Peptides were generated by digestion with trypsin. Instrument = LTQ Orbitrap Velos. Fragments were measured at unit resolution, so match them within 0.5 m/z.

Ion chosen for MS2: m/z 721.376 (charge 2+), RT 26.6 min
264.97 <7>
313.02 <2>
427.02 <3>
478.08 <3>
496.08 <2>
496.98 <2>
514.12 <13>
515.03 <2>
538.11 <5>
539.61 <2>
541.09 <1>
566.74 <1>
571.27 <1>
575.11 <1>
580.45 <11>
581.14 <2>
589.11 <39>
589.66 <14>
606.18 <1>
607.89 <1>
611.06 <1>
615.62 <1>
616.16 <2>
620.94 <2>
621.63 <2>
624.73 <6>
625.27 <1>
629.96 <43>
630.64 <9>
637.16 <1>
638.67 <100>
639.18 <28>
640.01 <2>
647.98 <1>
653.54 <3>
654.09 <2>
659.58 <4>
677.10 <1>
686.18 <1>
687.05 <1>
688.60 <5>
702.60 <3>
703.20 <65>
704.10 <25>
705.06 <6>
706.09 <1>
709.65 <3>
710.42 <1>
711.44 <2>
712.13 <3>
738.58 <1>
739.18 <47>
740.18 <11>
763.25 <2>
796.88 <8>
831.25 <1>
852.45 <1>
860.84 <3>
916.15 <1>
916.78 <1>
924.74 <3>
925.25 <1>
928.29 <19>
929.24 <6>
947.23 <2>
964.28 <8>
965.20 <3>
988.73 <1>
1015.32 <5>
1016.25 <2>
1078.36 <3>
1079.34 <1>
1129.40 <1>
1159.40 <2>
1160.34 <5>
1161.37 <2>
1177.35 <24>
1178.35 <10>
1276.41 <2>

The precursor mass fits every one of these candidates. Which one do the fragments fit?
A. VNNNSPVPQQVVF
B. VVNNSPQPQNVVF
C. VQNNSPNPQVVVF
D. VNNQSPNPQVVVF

Answer: B

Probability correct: 99%
Peak identities:
y(2)	264.97
b(3)	313.02
b(4)	427.02
y(4)	478.08
b(5)-NH3	496.98
b(5)	514.12
b(5) M+1	515.03
y(5)-NH3	589.11
y(6)	703.20
y(6) M+1	704.10
p-H2O++	712.13
b(7)	739.18
b(7) M+1	740.18
y(8)	928.29
y(8) M+1	929.24
b(9)	964.28
b(9) M+1	965.20
y(9)	1015.32
y(9) M+1	1016.25
b(10)	1078.36
b(10) M+1	1079.34
b(11)-H2O	1159.40
b(11)-NH3	1160.34
b(11)-NH3 M+1	1161.37
b(11)	1177.35
b(11) M+1	1178.35